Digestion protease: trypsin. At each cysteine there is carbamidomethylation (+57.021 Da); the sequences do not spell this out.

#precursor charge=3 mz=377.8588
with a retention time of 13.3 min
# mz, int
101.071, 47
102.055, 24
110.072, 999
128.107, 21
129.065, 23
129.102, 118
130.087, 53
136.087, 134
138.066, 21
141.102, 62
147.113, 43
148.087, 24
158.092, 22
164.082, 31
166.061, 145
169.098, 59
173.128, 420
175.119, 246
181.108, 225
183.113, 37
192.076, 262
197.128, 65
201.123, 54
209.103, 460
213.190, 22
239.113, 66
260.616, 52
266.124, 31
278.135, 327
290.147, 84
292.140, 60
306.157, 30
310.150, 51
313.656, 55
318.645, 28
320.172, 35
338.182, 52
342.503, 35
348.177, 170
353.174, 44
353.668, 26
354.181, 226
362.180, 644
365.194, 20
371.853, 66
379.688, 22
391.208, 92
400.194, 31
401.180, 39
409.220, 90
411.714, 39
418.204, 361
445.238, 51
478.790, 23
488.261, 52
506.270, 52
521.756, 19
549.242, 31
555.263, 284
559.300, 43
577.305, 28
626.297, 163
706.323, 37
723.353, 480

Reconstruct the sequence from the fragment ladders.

A neutral mass of 1130.555 Da follows from the precursor at m/z 377.8588 with charge 3+.

y ions, from the C-terminus, starting at water plus a proton (19.018):
y1 175.119: +156.101 = R
y2 290.147: +115.028 = D
y3 418.204: +128.057 = Q
y4 555.263: +137.059 = H
y5 626.297: +71.034 = A
y6 723.353: +97.056 = P
Intact peptide (MH+) less the final y ion: 408.21 = unidentified residues

b series, N-terminal residue first, counted from a proton (1.007):
b2 209.103: +208.096 = maybe A + H; order not shown
b3 310.150: +101.047 = T
b4 409.220: +99.070 = V
b5 506.270: +97.050 = P
b6 577.305: +71.035 = A

The steps fix <208.096>TVPAHQDR, where a mass stands for residues that they leave open.

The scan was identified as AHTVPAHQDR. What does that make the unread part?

Gap 208.096 -> AH (208.096)
The peptide's calculated mass is 1130.558 Da.

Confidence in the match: 99%
Matched peaks: 101.071 = Imm-Q, 110.072 = Imm-H, 141.102 = int(PA-CO), 158.092 = y1-NH3, 169.098 = int(PA), 173.128 = int(TV-CO), 175.119 = y1, 181.108 = a2, 183.113 = int(TV-H2O), 197.128 = int(VP), 201.123 = int(TV), 209.103 = b2, 239.113 = int(HT), 266.124 = int(HQ), 278.135 = y4^2+, 290.147 = y2, 292.140 = b3-H2O, 306.157 = int(PAH), 310.150 = b3, 313.656 = y5^2+, 320.172 = int(HTV-H2O), 338.182 = int(HTV), 353.174 = y6-H2O^2+, 353.668 = y6-NH3^2+, 354.181 = y9^3+, 362.180 = y6^2+, 371.853 = p-H2O^3+, 391.208 = b4-H2O, 400.194 = y3-H2O, 401.180 = y3-NH3, 409.220 = b4, 411.714 = y7^2+, 418.204 = y3, 488.261 = b5-H2O, 506.270 = b5, 521.756 = y9-H2O^2+, 549.242 = int(PAHQD), 555.263 = y4, 559.300 = b6-H2O, 577.305 = b6, 626.297 = y5, 706.323 = y6-NH3, 723.353 = y6